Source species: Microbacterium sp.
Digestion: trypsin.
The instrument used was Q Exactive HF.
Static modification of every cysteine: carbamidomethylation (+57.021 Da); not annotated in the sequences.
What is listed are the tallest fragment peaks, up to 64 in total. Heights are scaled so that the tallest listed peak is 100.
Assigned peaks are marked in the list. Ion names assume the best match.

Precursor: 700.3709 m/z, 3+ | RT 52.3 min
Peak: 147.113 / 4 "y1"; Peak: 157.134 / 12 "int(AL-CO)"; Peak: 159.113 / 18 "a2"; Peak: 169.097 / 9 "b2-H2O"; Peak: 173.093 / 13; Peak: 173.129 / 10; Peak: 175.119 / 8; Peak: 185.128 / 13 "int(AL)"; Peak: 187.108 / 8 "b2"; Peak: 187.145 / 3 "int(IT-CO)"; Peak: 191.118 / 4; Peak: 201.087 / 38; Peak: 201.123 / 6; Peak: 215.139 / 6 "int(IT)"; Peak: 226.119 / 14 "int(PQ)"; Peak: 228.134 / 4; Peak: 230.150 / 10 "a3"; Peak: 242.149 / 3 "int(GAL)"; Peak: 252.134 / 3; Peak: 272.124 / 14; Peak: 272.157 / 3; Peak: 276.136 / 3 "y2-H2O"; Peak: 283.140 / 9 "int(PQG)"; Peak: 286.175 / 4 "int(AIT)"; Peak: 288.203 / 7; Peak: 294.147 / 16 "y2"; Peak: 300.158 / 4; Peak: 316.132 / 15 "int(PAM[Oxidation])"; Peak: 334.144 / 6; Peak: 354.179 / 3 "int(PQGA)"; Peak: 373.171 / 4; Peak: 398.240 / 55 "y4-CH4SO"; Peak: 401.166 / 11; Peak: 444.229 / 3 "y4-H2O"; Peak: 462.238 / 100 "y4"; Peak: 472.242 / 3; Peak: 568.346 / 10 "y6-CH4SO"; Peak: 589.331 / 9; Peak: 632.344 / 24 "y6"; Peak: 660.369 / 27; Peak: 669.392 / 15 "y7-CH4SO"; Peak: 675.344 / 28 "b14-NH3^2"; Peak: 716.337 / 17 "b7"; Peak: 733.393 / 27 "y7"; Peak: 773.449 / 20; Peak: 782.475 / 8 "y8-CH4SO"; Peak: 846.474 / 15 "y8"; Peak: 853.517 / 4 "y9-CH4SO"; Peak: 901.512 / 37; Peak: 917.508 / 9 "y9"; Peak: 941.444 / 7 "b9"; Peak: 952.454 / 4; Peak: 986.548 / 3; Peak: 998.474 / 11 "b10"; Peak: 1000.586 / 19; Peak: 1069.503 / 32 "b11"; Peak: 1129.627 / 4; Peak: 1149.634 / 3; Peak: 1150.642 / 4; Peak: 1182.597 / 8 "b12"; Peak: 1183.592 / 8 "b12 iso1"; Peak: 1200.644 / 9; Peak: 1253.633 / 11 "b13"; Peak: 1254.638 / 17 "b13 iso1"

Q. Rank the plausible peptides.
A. SVAYHGTPQGALAITGIPAM[Oxidation]K
Conf.: high, 99%

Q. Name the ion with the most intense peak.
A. m/z: 462.238 | Ion: y4 | Description: the last 4 residues (PAMK), charge 1+

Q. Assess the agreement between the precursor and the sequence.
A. Compared with the calculated m/z (700.3700), the error amounts to +1.3 ppm.

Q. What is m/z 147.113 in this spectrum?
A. At m/z 147.113: y1, corresponding to the last residue (K), charge 1+.

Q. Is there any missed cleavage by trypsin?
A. Missed cleavages: none.